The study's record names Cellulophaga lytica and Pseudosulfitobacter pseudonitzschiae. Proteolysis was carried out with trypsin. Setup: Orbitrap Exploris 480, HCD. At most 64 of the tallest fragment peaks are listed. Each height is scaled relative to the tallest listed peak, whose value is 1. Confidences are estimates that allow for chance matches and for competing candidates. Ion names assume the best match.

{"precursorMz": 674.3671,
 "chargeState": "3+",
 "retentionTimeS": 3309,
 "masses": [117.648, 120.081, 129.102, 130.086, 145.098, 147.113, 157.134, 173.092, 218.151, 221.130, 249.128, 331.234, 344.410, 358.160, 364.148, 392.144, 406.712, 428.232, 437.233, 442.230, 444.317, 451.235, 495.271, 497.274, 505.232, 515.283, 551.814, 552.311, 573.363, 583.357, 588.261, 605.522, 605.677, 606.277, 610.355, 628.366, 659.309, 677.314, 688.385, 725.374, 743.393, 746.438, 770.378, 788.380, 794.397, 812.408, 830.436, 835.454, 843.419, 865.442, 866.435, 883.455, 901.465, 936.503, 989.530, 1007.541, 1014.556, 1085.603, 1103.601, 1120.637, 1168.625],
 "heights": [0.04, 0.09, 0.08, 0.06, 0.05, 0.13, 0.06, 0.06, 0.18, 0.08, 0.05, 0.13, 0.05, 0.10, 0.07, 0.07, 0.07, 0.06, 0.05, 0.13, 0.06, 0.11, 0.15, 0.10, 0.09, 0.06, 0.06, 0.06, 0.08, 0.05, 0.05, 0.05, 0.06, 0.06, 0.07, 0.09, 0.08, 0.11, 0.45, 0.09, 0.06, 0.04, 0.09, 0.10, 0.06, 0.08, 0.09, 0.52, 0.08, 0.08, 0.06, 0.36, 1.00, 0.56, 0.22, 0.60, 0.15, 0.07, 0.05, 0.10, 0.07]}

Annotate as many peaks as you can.
147.113 is y1, 218.151 is y2, 331.234 is y3, 444.317 is y4, 573.363 is y5, 688.385 is y6, 835.454 is y7, 936.503 is y8, 1007.541 is y9, 1120.637 is y10, 515.283 is b5, 628.366 is b6, 743.393 is b7, 830.436 is b8, 901.465 is b9, 451.235 is b9++, 1014.556 is b10, 129.102 is y1-H2O, 130.086 is y1-NH3, 989.530 is y9-H2O, 495.271 is y9-H2O++, 1103.601 is y10-NH3, 551.814 is y10-H2O++, 552.311 is y10-NH3++, 497.274 is b5-H2O, 610.355 is b6-H2O, 725.374 is b7-H2O, 812.408 is b8-H2O, 406.712 is b8-H2O++, 883.455 is b9-H2O, 442.230 is b9-H2O++, 1168.625 is b12-H2O, 145.098 is int AT-CO, 173.092 is int AT, 358.160 is int DEL, 364.148 is int TFD, 392.144 is int FDE, 505.232 is int FDEL, 120.081 is imm(F)

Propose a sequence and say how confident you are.
EGSKIIDSAIATFDELIAK
Probability correct: 99%